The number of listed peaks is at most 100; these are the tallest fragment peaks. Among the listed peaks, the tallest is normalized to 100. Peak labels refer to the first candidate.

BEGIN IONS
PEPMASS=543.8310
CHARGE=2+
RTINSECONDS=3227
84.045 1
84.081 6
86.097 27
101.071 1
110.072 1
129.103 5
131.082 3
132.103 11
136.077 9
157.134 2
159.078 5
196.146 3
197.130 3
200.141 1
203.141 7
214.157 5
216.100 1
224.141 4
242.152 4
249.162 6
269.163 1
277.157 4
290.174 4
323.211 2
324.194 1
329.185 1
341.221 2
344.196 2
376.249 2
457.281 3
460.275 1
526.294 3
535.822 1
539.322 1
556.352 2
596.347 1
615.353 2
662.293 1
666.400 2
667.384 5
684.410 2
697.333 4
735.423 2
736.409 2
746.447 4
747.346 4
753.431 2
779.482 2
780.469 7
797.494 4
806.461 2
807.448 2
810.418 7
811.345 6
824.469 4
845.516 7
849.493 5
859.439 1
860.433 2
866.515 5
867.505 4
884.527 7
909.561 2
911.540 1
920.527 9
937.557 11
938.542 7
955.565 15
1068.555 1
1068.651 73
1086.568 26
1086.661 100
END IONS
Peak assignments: immonium Q-NH3 at 84.045, immonium K-NH3 at 84.081, immonium L/I at 86.097, a1+ at 101.071, y1+ at 132.103, y2+ at 203.141, a2+ at 214.157, int SGA at 216.100, b2-H2O+ at 224.141, b2+ at 242.152, y3+ at 290.174, b3-H2O+ at 323.211, b3-NH3+ at 324.194, int SGAI at 329.185, b3+ at 341.221, int KSGA at 344.196, b5-NH3+ at 539.322, b5+ at 556.352, b6-NH3+ at 596.347, b7-H2O+ at 666.400, b7-NH3+ at 667.384, b7+ at 684.410, y8+ at 746.447, b8-H2O+ at 779.482, b8-NH3+ at 780.469, b8+ at 797.494, y9+ at 845.516, b9-H2O+ at 866.515, b9-NH3+ at 867.505, b9+ at 884.527, b10-H2O+ at 937.557, b10-NH3+ at 938.542, b10+ at 955.565, precursor+ at 1086.661
Match: QLVKSGAISAI (99%)
Molecular formula: C48H87N13O15; Calculated monoisotopic mass: 1085.6445 Da; Error: +2.7 ppm; Matched intensity: 55%; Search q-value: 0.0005; Order not fixed by the main ion series: Q1-L2, K4-S5, G6-A7

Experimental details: The origin of the sample is Homo sapiens. The sample: run type: fraction series; strain: SK-N-MC expressing HLA-A*02:01; material: cells; health: Ewing sarcoma; treatment: untreated; extract: HLA class I peptides (bb7.2 immunoprecipitation); fraction: 9. Digestion: none; peptides measured without protease treatment. The instrument was Orbitrap Fusion.